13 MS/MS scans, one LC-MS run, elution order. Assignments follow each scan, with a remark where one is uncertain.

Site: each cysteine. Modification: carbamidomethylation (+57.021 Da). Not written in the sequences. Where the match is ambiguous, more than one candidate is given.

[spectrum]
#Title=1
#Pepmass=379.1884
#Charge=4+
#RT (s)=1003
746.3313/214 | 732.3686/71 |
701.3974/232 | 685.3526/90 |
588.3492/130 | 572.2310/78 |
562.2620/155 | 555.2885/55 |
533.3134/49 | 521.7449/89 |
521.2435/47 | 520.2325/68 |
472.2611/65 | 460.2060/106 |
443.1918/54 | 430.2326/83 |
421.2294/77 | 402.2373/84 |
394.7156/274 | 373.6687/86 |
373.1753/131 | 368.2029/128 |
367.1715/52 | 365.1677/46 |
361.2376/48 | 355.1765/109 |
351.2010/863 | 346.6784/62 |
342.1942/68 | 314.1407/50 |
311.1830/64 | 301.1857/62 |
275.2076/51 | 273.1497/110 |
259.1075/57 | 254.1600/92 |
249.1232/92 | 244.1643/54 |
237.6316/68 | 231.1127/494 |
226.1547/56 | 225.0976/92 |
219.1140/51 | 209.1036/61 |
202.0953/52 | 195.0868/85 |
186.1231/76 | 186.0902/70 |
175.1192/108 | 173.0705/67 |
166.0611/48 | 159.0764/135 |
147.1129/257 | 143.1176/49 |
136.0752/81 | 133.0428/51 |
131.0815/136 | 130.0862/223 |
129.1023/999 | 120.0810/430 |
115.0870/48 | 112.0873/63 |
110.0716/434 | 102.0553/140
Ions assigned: 102.0553 (E immonium), 112.0873 (R-NH3 immonium), 175.1192 (y1), 219.1140 (b5-H2O++), 254.1600 (b2), 311.1830 (b3), 368.2029 (b4), 373.6687 (y6++), 520.2325 (y4), 521.2435 (y9-H2O++), 521.7449 (y9-NH3++), 746.3313 (y6)
Peptide call: RPGGSQGKPEETS[Formyl]R
Confidence: 25%
Not ruled out: RPGGSQGKPEET[Formyl]SR - 15%; something unlisted - 60%
Positional isomers that this scan does not fully resolve.
Observed mass: 1512.724 Da

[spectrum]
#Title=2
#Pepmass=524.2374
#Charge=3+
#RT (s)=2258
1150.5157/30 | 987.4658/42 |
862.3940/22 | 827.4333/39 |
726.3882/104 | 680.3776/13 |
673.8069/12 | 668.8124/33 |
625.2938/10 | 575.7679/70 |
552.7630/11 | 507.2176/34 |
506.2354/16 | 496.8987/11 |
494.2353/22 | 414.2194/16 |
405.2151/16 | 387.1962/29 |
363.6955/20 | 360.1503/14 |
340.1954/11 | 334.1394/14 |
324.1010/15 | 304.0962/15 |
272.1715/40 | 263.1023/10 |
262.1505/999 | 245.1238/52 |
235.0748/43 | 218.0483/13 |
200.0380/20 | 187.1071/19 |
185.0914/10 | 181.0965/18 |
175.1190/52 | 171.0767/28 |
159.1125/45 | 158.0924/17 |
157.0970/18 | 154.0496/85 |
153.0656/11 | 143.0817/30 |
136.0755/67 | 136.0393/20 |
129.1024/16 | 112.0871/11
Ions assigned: 112.0871 (R-NH3 immonium), 136.0755 (Y immonium), 158.0924 (y1-NH3), 171.0767 (b2-CH4SO), 175.1190 (y1), 235.0748 (b2), 304.0962 (b3-H2O), 334.1394 (internal M[Oxidation]SV), 340.1954 (internal PNK), 363.6955 (y6++), 387.1962 (y3), 405.2151 (y7-H2O++), 414.2194 (y7++), 494.2353 (y8++), 575.7679 (y9++), 625.2938 (y10++), 668.8124 (y11++), 726.3882 (y6), 827.4333 (y7), 987.4658 (y8), 1150.5157 (y9)
Peptide call: SM[Oxidation]SVYCTPNKPS[Formyl]R
Confidence: 90%
Modified residues: oxidation on M2 and formylation on S12
Bonds covered: 8 of 12
From protein: Sarcoplasmic/endoplasmic reticulum calcium ATPase 2 (Atp2a2, O55143)
Protein positions: 493-505
Observed mass: 1569.690 Da

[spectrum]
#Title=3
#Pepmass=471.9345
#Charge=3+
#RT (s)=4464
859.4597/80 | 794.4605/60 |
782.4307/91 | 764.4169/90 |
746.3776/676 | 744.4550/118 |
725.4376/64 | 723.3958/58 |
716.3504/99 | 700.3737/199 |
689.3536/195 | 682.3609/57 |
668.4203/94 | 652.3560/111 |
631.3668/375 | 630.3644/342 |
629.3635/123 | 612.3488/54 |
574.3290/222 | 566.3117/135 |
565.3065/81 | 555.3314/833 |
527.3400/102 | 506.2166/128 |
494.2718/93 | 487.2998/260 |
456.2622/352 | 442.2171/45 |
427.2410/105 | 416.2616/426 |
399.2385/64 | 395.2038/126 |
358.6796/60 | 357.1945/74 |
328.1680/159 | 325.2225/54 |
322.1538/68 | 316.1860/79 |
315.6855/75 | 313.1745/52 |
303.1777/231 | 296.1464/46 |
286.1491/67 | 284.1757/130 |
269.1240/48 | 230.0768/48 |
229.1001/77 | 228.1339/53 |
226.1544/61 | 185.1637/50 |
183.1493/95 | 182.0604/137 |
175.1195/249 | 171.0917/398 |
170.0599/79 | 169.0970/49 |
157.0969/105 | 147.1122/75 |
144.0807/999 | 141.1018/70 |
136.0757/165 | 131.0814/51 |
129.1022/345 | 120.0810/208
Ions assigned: 175.1195 (y1), 226.1544 (b2), 286.1491 (y2-NH3), 303.1777 (y2), 328.1680 (internal PMV), 357.1945 (b3), 399.2385 (y3-NH3), 416.2616 (y3), 456.2622 (b4), 487.2998 (y4), 527.3400 (a5), 555.3314 (b5), 574.3290 (y5), 668.4203 (b6), 689.3536 (y6), 725.4376 (b7), 746.3776 (y7), 859.4597 (y8)
Peptide call: KPMVVLGS[Formyl]SALQR
Confidence: 85%
Not ruled out: KPMVVLGSS[Formyl]ALQR - 5%
Positional isomers that this scan does not fully resolve.
Modified residues: formylation on S8
Bonds covered: 11 of 12
From protein: NADH-ubiquinone oxidoreductase 75 kDa subunit, mitochondrial (Ndufs1, Q91VD9)
Protein positions: 471-483
Observed mass: 1412.782 Da

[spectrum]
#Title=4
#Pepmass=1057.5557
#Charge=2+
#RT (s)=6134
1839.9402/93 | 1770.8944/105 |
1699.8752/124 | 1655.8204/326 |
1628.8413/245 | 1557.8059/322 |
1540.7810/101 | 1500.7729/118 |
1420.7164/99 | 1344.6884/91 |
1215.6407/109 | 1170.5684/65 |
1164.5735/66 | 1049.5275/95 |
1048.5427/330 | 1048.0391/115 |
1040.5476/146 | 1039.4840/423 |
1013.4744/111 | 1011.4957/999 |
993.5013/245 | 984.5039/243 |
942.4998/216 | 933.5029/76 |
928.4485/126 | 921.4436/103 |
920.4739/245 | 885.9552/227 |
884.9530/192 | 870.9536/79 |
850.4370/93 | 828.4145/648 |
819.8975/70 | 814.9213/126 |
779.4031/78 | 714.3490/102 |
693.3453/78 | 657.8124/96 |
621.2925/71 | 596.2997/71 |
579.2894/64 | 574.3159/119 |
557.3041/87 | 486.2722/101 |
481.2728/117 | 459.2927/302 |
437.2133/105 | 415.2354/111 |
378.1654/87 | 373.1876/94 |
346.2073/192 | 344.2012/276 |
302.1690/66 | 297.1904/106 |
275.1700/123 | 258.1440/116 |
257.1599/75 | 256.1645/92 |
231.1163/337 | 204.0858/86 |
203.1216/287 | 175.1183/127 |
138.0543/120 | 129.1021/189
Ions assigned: 129.1021 (y1-H2O), 203.1216 (a2), 231.1163 (b2), 256.1645 (internal LAA), 257.1599 (y2-H2O), 258.1440 (y2-NH3), 275.1700 (y2), 344.2012 (b3), 346.2073 (y3), 415.2354 (b4), 459.2927 (y4), 486.2722 (b5), 557.3041 (b6), 574.3159 (y5), 657.8124 (b13++), 714.3490 (b14++), 779.4031 (y14++), 814.9213 (y15++), 819.8975 (b16-NH3++), 828.4145 (b16++), 850.4370 (y16++), 884.9530 (b17++), 885.9552 (y17++), 920.4739 (b18++), 921.4436 (b10), 933.5029 (y18-H2O++), 942.4998 (y18++), 984.5039 (b19++), 1048.5427 (prec-H2O++), 1344.6884 (y11), 1500.7729 (y13), 1540.7810 (b15), 1557.8059 (y14), 1628.8413 (y15), 1655.8204 (b16), 1699.8752 (y16), 1770.8944 (y17), 1839.9402 (b18)
Peptide call: MVLAAAGGVEHQQLLDLAQK with a sodium ion in place of a proton (+21.982 Da); the site is not settled
Confidence: 90%
From protein: Cytochrome b-c1 complex subunit 1, mitochondrial (Uqcrc1, Q9CZ13)
Protein positions: 229-248
Observed mass: 2113.097 Da

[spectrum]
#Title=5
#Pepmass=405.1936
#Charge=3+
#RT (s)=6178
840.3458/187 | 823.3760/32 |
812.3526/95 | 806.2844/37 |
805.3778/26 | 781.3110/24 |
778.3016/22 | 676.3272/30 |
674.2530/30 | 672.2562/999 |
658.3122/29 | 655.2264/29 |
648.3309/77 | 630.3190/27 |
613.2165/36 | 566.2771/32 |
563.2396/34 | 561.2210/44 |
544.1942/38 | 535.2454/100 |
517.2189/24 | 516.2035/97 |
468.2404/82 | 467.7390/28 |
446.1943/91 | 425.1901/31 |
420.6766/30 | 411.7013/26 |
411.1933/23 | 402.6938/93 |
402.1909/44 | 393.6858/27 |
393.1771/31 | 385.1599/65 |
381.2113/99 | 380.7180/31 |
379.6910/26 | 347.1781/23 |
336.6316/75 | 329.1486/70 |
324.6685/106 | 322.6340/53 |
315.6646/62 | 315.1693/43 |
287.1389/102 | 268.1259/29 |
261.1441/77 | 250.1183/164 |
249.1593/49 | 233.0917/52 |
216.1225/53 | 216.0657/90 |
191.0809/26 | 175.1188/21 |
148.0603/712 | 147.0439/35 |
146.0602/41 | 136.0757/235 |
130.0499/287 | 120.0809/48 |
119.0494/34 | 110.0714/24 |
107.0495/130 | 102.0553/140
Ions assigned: 102.0553 (E immonium), 130.0499 (y1-H2O), 136.0757 (Y immonium), 148.0603 (y1), 250.1183 (a2), 261.1441 (y2), 516.2035 (a4), 544.1942 (b4), 655.2264 (b5-NH3), 672.2562 (b5), 812.3526 (a7), 823.3760 (y7), 840.3458 (b7)
Peptide call: NYLEQPAILE, carrying an aluminium ion in place of three protons (+23.958 Da) at an undetermined site
Confidence: 90%
From protein: Isoform 2 of Sarcoplasmic/endoplasmic reticulum calcium ATPase 2 (Atp2a2, O55143-2)
Protein positions: 989-998
Observed mass: 1212.559 Da

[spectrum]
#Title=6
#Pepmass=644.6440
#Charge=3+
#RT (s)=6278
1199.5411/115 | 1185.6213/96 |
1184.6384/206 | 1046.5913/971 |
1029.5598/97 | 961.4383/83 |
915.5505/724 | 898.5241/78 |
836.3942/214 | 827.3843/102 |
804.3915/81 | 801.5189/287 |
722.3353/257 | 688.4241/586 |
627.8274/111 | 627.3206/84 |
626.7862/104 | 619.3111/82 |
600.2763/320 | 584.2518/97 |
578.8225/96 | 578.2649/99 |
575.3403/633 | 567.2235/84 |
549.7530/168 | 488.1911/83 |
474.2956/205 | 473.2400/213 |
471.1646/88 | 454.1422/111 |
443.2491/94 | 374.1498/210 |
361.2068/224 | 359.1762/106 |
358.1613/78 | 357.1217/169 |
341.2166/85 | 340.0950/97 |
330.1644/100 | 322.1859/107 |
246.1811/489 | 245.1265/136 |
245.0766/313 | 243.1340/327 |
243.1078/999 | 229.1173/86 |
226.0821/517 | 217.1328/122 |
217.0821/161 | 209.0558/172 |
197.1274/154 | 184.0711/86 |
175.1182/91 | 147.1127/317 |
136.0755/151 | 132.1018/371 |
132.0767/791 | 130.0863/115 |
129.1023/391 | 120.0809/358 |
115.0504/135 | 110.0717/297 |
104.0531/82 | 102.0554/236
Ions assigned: 102.0554 (E immonium), 104.0531 (M immonium), 110.0717 (H immonium), 120.0809 (F immonium), 132.1018 (y1), 243.1340 (y2-H2O), 358.1613 (y3-H2O), 549.7530 (b11++), 600.2763 (b12++), 619.3111 (y11-H2O++), 722.3353 (b14++), 827.3843 (b16-H2O++), 836.3942 (b16++), 961.4383 (b10), 1199.5411 (b12)
Peptide call: KSM[Oxidation]AAS[Formyl]GNLGHTPFLDEL
Confidence: 20%
Not ruled out: KS[Formyl]M[Oxidation]AASGNLGHTPFLDEL - 15%; something unlisted - 65%
Positional isomers that this scan does not fully resolve.
Observed mass: 1930.910 Da

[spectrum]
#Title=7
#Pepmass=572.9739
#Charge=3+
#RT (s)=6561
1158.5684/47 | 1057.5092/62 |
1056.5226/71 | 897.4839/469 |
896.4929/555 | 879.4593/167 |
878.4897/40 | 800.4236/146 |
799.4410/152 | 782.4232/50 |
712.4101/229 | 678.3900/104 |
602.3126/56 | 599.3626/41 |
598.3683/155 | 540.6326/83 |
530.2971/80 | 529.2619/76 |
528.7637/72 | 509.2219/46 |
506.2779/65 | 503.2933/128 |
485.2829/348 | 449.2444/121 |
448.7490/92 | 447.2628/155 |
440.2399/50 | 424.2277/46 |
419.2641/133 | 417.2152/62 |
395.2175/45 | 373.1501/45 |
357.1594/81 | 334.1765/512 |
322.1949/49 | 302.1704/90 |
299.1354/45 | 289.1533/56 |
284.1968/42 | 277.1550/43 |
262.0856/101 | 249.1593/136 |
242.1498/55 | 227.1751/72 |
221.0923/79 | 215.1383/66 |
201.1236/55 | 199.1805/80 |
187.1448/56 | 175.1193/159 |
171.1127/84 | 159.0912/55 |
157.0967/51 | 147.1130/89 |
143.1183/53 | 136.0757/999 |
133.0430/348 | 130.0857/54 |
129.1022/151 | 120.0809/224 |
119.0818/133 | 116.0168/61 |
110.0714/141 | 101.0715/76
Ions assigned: 133.0430 (C(cam) immonium), 136.0757 (Y immonium), 143.1183 (a2), 171.1127 (b2), 175.1193 (y1), 187.1448 (internal LT-CO), 199.1805 (internal IL-CO), 215.1383 (internal LT), 221.0923 (internal GY), 227.1751 (internal IL), 249.1593 (internal YI-CO), 262.0856 (internal TC), 277.1550 (internal YI), 299.1354 (internal PSN), 334.1765 (b3), 419.2641 (a4), 440.2399 (y9-NH3++), 447.2628 (b4), 448.7490 (y9++), 485.2829 (y5), 528.7637 (y10++), 529.2619 (y10++ M+1), 598.3683 (y6), 712.4101 (y7), 782.4232 (y8-NH3), 799.4410 (y8), 878.4897 (y9-H2O), 879.4593 (y9-NH3), 896.4929 (y9), 1056.5226 (y10)
Peptide call: LGYILTCPSNLGT[Dehydrated]GLR
Confidence: 80%
Not ruled out: something unlisted - 20%
Observed mass: 1715.900 Da

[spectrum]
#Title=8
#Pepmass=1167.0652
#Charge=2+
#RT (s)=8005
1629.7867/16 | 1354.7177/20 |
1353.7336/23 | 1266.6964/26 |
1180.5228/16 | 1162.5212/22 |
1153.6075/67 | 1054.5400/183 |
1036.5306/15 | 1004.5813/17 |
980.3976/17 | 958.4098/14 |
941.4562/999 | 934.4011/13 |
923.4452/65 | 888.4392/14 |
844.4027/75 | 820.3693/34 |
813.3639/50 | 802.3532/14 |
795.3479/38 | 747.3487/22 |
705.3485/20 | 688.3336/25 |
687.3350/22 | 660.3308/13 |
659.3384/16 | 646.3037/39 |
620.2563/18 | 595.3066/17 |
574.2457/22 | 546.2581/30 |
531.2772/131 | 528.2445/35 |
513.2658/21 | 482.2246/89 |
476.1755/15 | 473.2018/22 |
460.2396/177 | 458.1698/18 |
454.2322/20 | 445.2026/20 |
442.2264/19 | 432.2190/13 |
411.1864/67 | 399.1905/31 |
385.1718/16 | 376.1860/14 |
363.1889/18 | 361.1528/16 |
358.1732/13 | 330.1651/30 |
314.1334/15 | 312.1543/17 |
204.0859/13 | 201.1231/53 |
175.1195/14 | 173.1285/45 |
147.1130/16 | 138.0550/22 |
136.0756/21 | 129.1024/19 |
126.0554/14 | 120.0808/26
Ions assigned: 120.0808 (F immonium), 129.1024 (y1-H2O), 147.1130 (y1), 173.1285 (a2), 201.1231 (b2), 312.1543 (b3-H2O), 314.1334 (internal PTD), 330.1651 (b3), 358.1732 (internal S[Formyl]FL-H2O), 361.1528 (internal CSL), 363.1889 (y3), 376.1860 (internal S[Formyl]FL), 385.1718 (internal PTDA), 411.1864 (internal PPTD), 442.2264 (y4-H2O), 460.2396 (y4), 482.2246 (internal PPTDA), 513.2658 (y5-H2O), 531.2772 (y5), 574.2457 (b5-H2O), 646.3037 (y6), 687.3350 (b6-H2O), 705.3485 (b6), 747.3487 (y7), 802.3532 (b7-H2O), 820.3693 (b7), 844.4027 (y8), 923.4452 (y9-H2O), 941.4562 (y9), 980.3976 (b8), 1036.5306 (y10-H2O), 1054.5400 (y10), 1153.6075 (y11), 1180.5228 (b10), 1266.6964 (y12), 1353.7336 (y13)
Peptide call: SLES[Formyl]FLDCSLVLPPTDAPSEK
Confidence: 60%
Not ruled out: something unlisted - 40%
Observed mass: 2332.116 Da

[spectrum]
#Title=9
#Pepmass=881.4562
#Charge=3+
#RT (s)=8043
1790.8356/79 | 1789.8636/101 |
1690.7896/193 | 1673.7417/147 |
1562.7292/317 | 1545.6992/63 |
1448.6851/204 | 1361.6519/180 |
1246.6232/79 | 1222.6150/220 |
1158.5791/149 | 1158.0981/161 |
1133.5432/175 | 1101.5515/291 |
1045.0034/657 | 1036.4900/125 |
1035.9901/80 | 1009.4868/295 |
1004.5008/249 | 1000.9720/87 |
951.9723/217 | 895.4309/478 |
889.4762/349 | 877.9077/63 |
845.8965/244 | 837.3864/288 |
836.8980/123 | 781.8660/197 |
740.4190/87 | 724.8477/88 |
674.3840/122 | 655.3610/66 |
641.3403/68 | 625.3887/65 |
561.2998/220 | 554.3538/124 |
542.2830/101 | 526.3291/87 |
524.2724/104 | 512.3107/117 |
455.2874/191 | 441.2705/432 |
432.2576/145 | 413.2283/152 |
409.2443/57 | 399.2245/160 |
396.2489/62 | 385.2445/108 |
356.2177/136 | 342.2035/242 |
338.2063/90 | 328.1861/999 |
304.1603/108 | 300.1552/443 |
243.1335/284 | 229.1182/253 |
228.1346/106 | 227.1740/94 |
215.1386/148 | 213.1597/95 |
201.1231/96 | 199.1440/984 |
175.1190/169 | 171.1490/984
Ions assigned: 171.1490 (a2), 175.1190 (y1), 199.1440 (b2), 201.1231 (internal VE-CO), 213.1597 (internal IV), 215.1386 (internal EL-CO), 227.1740 (internal LL), 228.1346 (internal VQ), 229.1182 (internal VE), 243.1335 (internal EL), 300.1552 (internal LAD), 304.1603 (y2), 328.1861 (b3), 338.2063 (internal ELL-H2O), 342.2035 (internal VEL), 356.2177 (internal ELL), 399.2245 (internal ADIV), 432.2576 (y3), 441.2705 (b4), 455.2874 (internal VELL), 554.3538 (b5), 561.2998 (y4), 625.3887 (b6), 674.3840 (y5), 724.8477 (y12++), 740.4190 (b7), 781.8660 (y13++), 836.8980 (y14-H2O++), 837.3864 (y14-NH3++), 845.8965 (y14++), 889.4762 (y7), 895.4309 (y15++), 951.9723 (y16++), 1000.9720 (y17-NH3++), 1004.5008 (y8), 1009.4868 (y17++), 1035.9901 (y18-H2O++), 1036.4900 (y18-NH3++), 1045.0034 (y18++), 1101.5515 (y19++), 1133.5432 (y9), 1158.0981 (y20++), 1222.6150 (y21++), 1246.6232 (y10), 1361.6519 (y11), 1448.6851 (y12), 1545.6992 (y13-NH3), 1562.7292 (y13), 1690.7896 (y14), 1789.8636 (y15)
Peptide call: VVELLADIVQNSS[Formyl]LEDSQIEKER
Confidence: 85%
Not ruled out: VVELLADIVQNS[Formyl]SLEDSQIEKER - 5%
Positional isomers that this scan does not fully resolve.
Modified residues: formylation on S13
Bonds covered: 20 of 22
From protein: Cytochrome b-c1 complex subunit 1, mitochondrial (Uqcrc1, Q9CZ13)
Protein positions: 143-165
Observed mass: 2641.347 Da

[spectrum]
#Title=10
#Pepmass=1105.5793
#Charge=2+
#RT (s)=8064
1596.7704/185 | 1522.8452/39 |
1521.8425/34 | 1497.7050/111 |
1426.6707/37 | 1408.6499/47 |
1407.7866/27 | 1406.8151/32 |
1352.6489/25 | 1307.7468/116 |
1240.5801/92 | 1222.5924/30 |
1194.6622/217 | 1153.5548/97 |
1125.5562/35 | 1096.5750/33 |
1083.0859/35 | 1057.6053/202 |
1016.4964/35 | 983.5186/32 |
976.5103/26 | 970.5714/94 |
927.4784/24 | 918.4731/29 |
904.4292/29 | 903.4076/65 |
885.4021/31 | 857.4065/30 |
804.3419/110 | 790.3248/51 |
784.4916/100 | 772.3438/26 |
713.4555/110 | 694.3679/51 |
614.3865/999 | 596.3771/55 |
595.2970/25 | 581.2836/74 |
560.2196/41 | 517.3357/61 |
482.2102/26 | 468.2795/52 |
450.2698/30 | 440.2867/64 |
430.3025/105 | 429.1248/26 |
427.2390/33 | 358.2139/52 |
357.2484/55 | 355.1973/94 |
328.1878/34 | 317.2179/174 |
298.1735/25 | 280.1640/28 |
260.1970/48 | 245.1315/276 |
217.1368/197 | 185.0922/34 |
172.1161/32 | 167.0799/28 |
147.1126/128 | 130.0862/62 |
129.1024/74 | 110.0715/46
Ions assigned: 110.0715 (H immonium), 129.1024 (y1-H2O), 130.0862 (y1-NH3), 147.1126 (y1), 167.0799 (internal PS-H2O), 185.0922 (internal PS), 217.1368 (a2), 245.1315 (b2), 260.1970 (y2), 280.1640 (internal PSL-H2O), 298.1735 (internal PSL), 317.2179 (y3), 328.1878 (internal DVL), 355.1973 (internal AVPS), 358.2139 (b3), 427.2390 (b4-H2O), 430.3025 (y4), 468.2795 (internal PSLGL), 517.3357 (y5), 596.3771 (y6-H2O), 614.3865 (y6), 713.4555 (y7), 784.4916 (y8), 804.3419 (b7), 885.4021 (b8-H2O), 903.4076 (b8), 970.5714 (y9), 983.5186 (y18++), 1016.4964 (b9), 1057.6053 (y10), 1096.5750 (prec-H2O++), 1125.5562 (a10), 1153.5548 (b10), 1194.6622 (y11), 1240.5801 (b11), 1307.7468 (y12), 1406.8151 (y13), 1408.6499 (b12-H2O), 1426.6707 (b12), 1497.7050 (b13), 1521.8425 (y14), 1522.8452 (y14 M+1), 1596.7704 (b14)
Peptide call: MLISS[Formyl]EDVLHSWAVPSLGLK
Confidence: 80%
Not ruled out: MLIS[Formyl]SEDVLHSWAVPSLGLK - 10%
Positional isomers that this scan does not fully resolve.
Observed mass: 2209.144 Da

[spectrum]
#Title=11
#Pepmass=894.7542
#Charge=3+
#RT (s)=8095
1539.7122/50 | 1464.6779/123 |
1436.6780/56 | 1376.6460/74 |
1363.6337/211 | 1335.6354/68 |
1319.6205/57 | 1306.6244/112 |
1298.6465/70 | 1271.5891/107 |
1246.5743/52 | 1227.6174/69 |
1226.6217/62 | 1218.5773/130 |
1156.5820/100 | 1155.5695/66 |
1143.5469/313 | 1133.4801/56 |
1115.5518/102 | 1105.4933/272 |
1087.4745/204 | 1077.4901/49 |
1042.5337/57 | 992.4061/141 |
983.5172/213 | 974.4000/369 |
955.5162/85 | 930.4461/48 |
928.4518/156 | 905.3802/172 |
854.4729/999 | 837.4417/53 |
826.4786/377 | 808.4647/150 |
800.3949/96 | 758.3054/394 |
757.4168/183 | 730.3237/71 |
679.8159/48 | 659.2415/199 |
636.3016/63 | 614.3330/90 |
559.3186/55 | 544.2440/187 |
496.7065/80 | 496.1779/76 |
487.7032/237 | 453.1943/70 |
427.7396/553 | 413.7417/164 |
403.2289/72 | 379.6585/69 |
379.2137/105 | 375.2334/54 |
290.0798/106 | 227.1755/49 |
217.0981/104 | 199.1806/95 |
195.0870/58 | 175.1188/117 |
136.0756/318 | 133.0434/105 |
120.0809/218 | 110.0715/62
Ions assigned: 110.0715 (H immonium), 120.0809 (F immonium), 133.0434 (C(cam) immonium), 136.0756 (Y immonium), 175.1188 (y1), 195.0870 (b2), 199.1806 (internal LL-CO), 227.1755 (internal LL), 290.0798 (internal CE), 379.2137 (y7++), 379.6585 (b7++), 403.2289 (y3), 427.7396 (y8++), 453.1943 (b8++), 487.7032 (b9-H2O++), 496.1779 (b5), 496.7065 (b9++), 544.2440 (b10-H2O++), 559.3186 (y5), 659.2415 (b6), 679.8159 (b13-H2O++), 757.4168 (y7), 758.3054 (b7), 837.4417 (y8-NH3), 854.4729 (y8), 905.3802 (b8), 974.4000 (b9-H2O), 983.5172 (y9), 992.4061 (b9), 1087.4745 (b10-H2O), 1105.4933 (b10), 1143.5469 (y10), 1218.5773 (b11), 1319.6205 (b12), 1363.6337 (y12), 1376.6460 (b13), 1464.6779 (y13), 1539.7122 (b14)
Peptide call: HGGEDYVFSLLTGYCEPPTGVS[Formyl]LR
Confidence: 85%
Not ruled out: something unlisted - 15%
Modified residues: formylation on S22
Bonds covered: 17 of 23
From protein: Cytochrome c1, heme protein, mitochondrial (Cyc1, Q9D0M3)
Protein positions: 205-228
Observed mass: 2681.241 Da

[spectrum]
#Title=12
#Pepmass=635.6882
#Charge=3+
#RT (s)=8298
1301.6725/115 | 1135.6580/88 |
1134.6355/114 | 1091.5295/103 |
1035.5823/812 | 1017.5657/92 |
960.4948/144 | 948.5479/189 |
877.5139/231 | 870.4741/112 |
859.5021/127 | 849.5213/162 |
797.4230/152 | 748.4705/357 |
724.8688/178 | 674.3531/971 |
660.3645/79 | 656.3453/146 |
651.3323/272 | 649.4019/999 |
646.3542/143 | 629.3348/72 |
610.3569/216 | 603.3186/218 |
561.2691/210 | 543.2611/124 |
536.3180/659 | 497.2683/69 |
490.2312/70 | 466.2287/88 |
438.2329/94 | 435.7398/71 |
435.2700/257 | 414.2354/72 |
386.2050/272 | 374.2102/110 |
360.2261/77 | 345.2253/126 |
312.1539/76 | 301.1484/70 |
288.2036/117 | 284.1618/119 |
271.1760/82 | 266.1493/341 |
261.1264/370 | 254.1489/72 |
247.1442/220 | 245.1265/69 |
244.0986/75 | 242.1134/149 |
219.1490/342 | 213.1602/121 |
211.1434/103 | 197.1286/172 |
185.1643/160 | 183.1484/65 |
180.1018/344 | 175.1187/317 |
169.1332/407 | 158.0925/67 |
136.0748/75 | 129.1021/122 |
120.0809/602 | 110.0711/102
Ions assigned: 120.0809 (F immonium), 158.0925 (y1-NH3), 175.1187 (y1), 185.1643 (internal VL-CO), 197.1286 (b2-CH4SO), 213.1602 (internal VL), 261.1264 (b2), 266.1493 (internal PVS-H2O), 271.1760 (y2-NH3), 284.1618 (internal PVS), 288.2036 (y2), 301.1484 (internal TGAA), 374.2102 (b3), 435.2700 (y3), 536.3180 (y4), 603.3186 (b6), 610.3569 (b7-CH4SO), 646.3542 (a7), 649.4019 (y5), 656.3453 (b7-H2O), 674.3531 (b7), 748.4705 (y6), 859.5021 (y7-H2O), 870.4741 (b9), 877.5139 (y7), 948.5479 (y8), 1017.5657 (y9-H2O), 1035.5823 (y9)
Peptide call: LM[Oxidation]ITGAAPVSAT[Formyl]VLTFLR
Confidence: 90%
Modified residues: oxidation on M2 and formylation on T12
Bonds covered: 13 of 17
From protein: Long-chain-fatty-acid--CoA ligase 1 (Acsl1, P41216)
Protein positions: 431-448
Observed mass: 1904.043 Da

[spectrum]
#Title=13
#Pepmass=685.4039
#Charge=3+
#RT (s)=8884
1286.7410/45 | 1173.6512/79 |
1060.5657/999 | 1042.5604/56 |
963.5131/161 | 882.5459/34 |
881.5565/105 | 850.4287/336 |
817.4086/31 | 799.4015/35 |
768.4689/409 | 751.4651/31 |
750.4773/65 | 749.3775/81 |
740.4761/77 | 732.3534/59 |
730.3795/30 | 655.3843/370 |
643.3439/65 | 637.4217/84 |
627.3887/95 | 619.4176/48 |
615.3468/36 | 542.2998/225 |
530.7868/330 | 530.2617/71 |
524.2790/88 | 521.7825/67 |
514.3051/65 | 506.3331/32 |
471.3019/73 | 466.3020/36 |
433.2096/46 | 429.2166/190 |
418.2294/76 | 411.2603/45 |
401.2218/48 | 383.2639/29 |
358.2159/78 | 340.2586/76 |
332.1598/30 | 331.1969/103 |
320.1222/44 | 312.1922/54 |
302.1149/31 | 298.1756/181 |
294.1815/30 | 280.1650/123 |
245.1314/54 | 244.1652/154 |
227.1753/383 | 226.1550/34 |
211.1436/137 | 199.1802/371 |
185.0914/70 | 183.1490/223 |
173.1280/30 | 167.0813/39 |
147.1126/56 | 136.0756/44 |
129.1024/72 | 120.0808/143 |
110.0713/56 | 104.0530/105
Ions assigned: 104.0530 (M immonium), 129.1024 (y1-H2O), 147.1126 (y1), 167.0813 (internal PS-H2O), 183.1490 (internal LP-CO), 185.0914 (internal PS), 199.1802 (a2), 211.1436 (internal LP), 226.1550 (y2-H2O), 227.1753 (b2), 244.1652 (y2), 245.1314 (internal LM), 280.1650 (internal LPS-H2O), 294.1815 (internal PLT-H2O), 298.1756 (internal LPS), 302.1149 (internal TW[Dioxidation]-H2O), 312.1922 (internal PLT), 320.1222 (internal TW[Dioxidation]), 331.1969 (y3), 332.1598 (internal W[Dioxidation]L), 340.2586 (b3), 358.2159 (internal LML), 411.2603 (internal ILPS), 418.2294 (y4), 429.2166 (internal PSLM), 433.2096 (internal LTW[Dioxidation]), 471.3019 (internal LMLL), 506.3331 (b5-H2O), 521.7825 (y9-H2O++), 530.2617 (internal PLTW[Dioxidation]), 530.7868 (y9++), 542.2998 (internal PSLML), 619.4176 (b6-H2O), 637.4217 (b6), 643.3439 (internal PLTW[Dioxidation]L), 655.3843 (internal PSLMLL), 730.3795 (internal PLTW[Dioxidation]LS), 732.3534 (y6-NH3), 740.4761 (a7), 749.3775 (y6), 768.4689 (b7), 850.4287 (y7), 881.5565 (b8), 963.5131 (y8), 1042.5604 (y9-H2O), 1060.5657 (y9), 1173.6512 (y10), 1286.7410 (y11)
Peptide call: IILPSLMLLPLTW[Dioxidation]LSSPK
Confidence: 90%
Modified residues: dioxidation on W13
Bonds covered: 13 of 17
Observed mass: 2053.190 Da

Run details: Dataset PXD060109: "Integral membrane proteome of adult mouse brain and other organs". The sample was prepared from Mus musculus. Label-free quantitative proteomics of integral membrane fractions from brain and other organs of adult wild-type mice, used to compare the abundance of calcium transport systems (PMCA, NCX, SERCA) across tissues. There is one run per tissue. Sample conditions: genotype: wild type; material: heart; extract: integral membrane fraction (carbonate-extracted); time: adult. Digestion: trypsin.